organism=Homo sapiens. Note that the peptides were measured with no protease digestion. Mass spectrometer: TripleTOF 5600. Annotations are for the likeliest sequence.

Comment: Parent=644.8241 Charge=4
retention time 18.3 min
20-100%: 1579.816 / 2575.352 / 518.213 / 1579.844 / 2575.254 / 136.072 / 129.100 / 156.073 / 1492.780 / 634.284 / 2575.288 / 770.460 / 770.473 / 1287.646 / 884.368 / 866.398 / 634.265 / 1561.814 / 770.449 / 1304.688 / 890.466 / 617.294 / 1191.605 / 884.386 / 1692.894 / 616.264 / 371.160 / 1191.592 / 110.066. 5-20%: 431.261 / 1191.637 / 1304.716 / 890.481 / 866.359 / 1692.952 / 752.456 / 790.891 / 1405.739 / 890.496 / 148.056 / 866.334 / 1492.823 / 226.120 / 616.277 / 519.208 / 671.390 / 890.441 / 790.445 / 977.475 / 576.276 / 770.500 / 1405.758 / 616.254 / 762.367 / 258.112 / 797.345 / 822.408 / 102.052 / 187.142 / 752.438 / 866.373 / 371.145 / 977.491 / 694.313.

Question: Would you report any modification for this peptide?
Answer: Negative.

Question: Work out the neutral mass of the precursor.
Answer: Neutral mass = 4 × (m/z − 1.00728) = 2575.267 Da.

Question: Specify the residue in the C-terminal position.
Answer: Histidine [H].

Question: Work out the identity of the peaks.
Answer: 258.112 -> b5-H2O++; 576.276 -> y4+; 616.254 -> b6-H2O+; 634.265 -> b6+; 797.345 -> b7+; 866.359 -> b8-H2O+; 884.368 -> b8+; 890.441 -> y7+; 890.466 -> y16++; 977.475 -> y8+; 1191.605 -> y10+; 1287.646 -> y11-NH3+; 1304.688 -> y11+; 1405.739 -> y12+; 1492.780 -> y13+; 1561.814 -> y14-H2O+; 1579.816 -> y14+; 1692.894 -> y15+

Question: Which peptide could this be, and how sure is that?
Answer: DSKDSTYSLSSTLTLSKADYEKH (99%)

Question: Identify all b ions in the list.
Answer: b6, b7 and b8.

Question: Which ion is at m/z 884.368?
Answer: The signal at m/z 884.368 is annotated b8+: the first 8 residues (DSKDSTYS), charge 1+.

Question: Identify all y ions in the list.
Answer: y4, y7, y8, y10, y11, y12, y13, y14, y15 and y16.